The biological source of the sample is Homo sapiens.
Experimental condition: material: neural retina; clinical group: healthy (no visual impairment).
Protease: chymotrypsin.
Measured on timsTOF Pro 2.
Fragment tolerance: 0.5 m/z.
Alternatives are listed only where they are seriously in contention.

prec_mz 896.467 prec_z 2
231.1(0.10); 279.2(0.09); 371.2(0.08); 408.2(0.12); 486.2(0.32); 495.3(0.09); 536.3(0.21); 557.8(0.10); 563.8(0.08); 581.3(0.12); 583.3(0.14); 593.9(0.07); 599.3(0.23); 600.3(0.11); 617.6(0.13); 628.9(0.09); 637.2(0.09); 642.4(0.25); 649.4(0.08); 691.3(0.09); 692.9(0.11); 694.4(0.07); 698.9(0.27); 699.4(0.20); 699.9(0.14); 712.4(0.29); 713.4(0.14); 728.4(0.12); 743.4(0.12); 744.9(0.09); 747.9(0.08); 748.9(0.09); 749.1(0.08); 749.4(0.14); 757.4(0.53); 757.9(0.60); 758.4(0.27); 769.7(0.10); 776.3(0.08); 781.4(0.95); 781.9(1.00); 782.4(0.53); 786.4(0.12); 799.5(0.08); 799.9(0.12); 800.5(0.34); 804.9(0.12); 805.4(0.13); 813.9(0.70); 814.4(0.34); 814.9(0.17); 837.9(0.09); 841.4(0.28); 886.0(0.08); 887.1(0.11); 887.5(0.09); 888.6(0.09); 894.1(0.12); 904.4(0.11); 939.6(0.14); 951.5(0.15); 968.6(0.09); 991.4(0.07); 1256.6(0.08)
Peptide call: TEPSALIEKSSIQELF 99%
Calculated monoisotopic mass: 1790.9302 Da
Explained intensity: 40%
Cleavages seen: 10 of 15
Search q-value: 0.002
Measured neutral mass: 1790.919 Da
Order not fixed by the main ion series: T1-E2, P3-A5, K9-S11
Fragment ions: {"231.1": "b2", "279.2": "y2", "408.2": "y3", "486.2": "b5", "536.3": "y4", "581.3": "b6-H2O", "599.3": "b6", "600.3": "b6 iso1", "628.9": "b12(2+)", "649.4": "y5", "694.4": "b7-H2O", "712.4": "b7", "713.4": "b7 iso1", "757.4": "b14(2+)", "781.4": "y14(2+)", "805.4": "y7-H2O", "813.9": "b15(2+)", "841.4": "b8", "887.5": "parent-H2O(2+)", "951.5": "y8", "1256.6": "b12"}